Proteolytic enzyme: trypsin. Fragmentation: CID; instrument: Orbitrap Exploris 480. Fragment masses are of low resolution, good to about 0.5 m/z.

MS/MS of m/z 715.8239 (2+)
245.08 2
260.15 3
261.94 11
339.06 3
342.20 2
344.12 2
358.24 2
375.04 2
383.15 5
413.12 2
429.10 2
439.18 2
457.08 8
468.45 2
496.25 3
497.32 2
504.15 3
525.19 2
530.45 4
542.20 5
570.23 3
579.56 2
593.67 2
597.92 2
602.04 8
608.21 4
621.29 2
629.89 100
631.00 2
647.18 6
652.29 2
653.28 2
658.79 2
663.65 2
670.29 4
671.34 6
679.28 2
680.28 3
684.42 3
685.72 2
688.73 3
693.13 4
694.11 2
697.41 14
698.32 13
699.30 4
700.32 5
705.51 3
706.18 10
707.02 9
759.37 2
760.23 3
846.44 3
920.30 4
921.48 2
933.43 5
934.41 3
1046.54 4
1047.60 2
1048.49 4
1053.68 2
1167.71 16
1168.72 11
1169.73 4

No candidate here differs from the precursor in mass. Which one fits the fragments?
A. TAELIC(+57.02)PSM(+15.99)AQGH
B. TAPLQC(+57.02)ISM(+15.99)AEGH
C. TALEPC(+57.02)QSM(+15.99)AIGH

Option: B; peptide: TAPLQC(+57.02)ISM(+15.99)AEGH.

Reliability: strong, 95%
Matched peaks: 629.89 [y11++], 647.18 [y6+], 671.34 [b6+], 383.15 [b4+], 542.20 [y5-H2O+], 920.30 [y8+], 1048.49 [y9+], 760.23 [y7+], 342.20 [y3+], 653.28 [b6-H2O+], 413.12 [y4+], 921.48 [y8+ isotope]